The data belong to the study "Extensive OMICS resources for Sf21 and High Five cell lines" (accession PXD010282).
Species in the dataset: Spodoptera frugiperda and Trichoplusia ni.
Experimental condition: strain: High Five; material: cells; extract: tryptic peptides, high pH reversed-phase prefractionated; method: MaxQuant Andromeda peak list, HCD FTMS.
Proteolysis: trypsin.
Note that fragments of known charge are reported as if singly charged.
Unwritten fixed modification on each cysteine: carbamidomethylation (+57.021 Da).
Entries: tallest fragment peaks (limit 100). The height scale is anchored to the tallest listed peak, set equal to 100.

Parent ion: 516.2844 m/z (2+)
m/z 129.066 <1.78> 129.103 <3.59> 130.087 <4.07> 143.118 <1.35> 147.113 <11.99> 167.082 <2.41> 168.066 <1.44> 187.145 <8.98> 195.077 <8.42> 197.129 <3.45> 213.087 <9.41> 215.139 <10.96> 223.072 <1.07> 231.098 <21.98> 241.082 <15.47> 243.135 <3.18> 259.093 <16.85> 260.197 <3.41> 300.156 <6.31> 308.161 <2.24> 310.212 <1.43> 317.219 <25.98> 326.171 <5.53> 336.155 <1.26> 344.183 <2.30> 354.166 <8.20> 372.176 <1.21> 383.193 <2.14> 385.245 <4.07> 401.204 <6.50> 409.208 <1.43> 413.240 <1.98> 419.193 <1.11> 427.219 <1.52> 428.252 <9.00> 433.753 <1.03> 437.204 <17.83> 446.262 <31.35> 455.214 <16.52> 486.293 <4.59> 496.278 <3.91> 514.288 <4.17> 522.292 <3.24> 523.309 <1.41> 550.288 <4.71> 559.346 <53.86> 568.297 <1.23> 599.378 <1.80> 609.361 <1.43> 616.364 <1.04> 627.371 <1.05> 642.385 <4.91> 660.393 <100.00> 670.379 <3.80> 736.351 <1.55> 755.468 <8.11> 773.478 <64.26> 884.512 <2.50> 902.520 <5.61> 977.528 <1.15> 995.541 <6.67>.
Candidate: EELTLEGIK [99%]
Molecular formula: C45H78N10O17; Share of listed intensity explained: 81%; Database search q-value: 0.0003; Precursor neutral mass: 1030.554 Da
Annotation: 147.11 y1, 260.20 y2, 317.22 y3, 446.26 y4, 559.35 y5, 660.39 y6, 773.48 y7, 902.52 y8, 259.09 b2, 372.18 b3, 129.10 y1-H2O, 130.09 y1-NH3, 428.25 y4-H2O, 642.39 y6-H2O, 755.47 y7-H2O, 884.51 y8-H2O, 241.08 b2-H2O, 354.17 b3-H2O, 455.21 b4-H2O, 568.30 b5-H2O, 231.10 a2, 344.18 a3, 187.15 LT-CO internal, 197.13 LT-H2O internal, 215.14 LT internal, 243.14 EL internal, 300.16 LEG internal, 401.20 TLEG internal, 413.24 LEGI internal